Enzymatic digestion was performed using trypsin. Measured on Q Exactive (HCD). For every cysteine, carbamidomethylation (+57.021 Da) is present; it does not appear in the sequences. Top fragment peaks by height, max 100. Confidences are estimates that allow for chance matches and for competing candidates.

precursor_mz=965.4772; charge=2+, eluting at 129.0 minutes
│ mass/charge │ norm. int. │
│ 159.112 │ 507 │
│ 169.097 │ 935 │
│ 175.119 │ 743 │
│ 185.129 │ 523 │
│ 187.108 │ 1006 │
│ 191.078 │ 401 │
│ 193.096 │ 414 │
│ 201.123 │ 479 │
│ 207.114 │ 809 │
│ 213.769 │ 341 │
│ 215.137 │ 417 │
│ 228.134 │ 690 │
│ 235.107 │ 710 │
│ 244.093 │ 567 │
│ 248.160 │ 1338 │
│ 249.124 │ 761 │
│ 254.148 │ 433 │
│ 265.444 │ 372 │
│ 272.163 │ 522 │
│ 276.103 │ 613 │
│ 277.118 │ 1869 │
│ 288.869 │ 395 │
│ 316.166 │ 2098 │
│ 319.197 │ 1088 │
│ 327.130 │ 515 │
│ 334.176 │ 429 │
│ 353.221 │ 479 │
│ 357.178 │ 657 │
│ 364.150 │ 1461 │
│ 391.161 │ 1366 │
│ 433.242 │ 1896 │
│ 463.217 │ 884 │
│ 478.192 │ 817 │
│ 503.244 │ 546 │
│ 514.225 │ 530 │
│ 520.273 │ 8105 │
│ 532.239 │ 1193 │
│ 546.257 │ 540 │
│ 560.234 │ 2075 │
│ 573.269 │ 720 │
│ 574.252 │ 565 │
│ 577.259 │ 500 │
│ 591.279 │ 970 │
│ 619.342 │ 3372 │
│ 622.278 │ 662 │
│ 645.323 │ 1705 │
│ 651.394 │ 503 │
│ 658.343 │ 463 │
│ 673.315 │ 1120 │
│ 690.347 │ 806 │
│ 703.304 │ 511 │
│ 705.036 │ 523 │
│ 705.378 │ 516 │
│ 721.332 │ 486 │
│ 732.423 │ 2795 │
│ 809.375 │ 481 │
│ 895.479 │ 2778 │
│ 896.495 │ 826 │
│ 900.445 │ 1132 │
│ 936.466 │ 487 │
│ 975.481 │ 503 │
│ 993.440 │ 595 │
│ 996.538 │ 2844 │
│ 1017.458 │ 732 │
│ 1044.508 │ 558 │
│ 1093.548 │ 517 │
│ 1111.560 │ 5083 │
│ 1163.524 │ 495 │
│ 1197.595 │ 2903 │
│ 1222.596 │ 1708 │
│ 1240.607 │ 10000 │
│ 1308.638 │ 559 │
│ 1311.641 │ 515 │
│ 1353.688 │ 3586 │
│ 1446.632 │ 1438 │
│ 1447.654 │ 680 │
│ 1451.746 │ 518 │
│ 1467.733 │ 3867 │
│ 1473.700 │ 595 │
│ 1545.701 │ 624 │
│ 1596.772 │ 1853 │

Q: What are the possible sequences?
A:
1. VSFENLEDTYLVSNATK (confidence 0.99)

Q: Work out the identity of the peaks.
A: a2 159.112 | b2-H2O 169.097 | b2 187.108 | int SF-CO 207.114 | int NL 228.134 | int SF 235.107 | int EN 244.093 | y2 248.160 | int FE-CO 249.124 | int FE 277.118 | b3-H2O 316.166 | y3 319.197 | b3 334.176 | int ENL 357.178 | int SFE 364.150 | int FEN 391.161 | y4 433.242 | b4 463.217 | int SFEN 478.192 | y5-NH3 503.244 | y5 520.273 | b5-NH3 560.234 | b5 577.259 | y6 619.342 | b6-NH3 673.315 | b6 690.347 | y7 732.423 | y8 895.479 | y9 996.538 | b9-H2O 1017.458 | y10-H2O 1093.548 | y10 1111.560 | y11-H2O 1222.596 | y11 1240.607 | y12 1353.688 | y13 1467.733 | y14 1596.772

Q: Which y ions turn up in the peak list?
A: y2, y3, y4, y5, y6, y7, y8, y9, y10, y11, y12, y13 and y14.

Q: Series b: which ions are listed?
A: b2, b3, b4, b5 and b6.

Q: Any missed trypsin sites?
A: The peptide contains none.

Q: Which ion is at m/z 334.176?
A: At m/z 334.176 the ion is b3, which denotes the first 3 residues (VSF), charge 1+.